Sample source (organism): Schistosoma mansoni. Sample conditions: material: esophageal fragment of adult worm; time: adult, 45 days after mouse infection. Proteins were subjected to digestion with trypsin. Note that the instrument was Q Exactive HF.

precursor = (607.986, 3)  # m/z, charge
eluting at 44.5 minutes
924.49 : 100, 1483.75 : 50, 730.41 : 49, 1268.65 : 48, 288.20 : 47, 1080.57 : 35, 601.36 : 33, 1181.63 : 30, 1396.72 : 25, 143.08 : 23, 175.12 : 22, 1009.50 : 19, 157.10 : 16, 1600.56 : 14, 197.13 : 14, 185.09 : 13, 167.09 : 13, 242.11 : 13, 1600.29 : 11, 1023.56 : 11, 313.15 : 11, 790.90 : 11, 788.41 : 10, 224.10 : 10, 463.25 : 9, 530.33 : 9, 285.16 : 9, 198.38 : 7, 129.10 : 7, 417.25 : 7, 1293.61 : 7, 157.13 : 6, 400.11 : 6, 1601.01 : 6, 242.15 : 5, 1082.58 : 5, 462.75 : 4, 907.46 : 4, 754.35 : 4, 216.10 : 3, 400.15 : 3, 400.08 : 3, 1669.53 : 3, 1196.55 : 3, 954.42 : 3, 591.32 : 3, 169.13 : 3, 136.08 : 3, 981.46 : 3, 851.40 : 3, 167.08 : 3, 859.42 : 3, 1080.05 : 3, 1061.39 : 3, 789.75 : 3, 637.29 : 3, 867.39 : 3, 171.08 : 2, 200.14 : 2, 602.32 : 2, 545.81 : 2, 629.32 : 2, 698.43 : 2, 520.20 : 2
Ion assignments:
y1 +R 175.12
y2 +L 288.20
y3 +E 417.25
y4 +L 530.33
y5 +A 601.36
y6 +E 730.41
y7 +H(+57.02) 924.49
y7 2+ 462.75
y8 +V 1023.56
y9 +G 1080.57
y10 +T 1181.63
y10 2+ 591.32
y11 +S 1268.65
y13 +GA 1396.72
y14 +S 1483.75
y15 2+ +P 790.90
b2 +AA 143.08
b3 +V 242.15
y7-NH3 907.46
internal GV-CO 129.10
internal GV 157.10
internal PS-H2O 167.08
internal VP-CO 169.13
internal PS 185.09
internal VP 197.13
internal SGA 216.10
internal PSG-H2O 224.10
internal PSG 242.11
internal PSGA 313.15
Proposed peptides:
#1 AAVPSGASTGVH(+57.02)EALELR	high
Modified residues: carbamidomethylation on H12
Molecular formula: C77H128N24O27
Calculated mass: 1820.9381 Da
Explained intensity: 77%
Precursor neutral mass: 1820.936 Da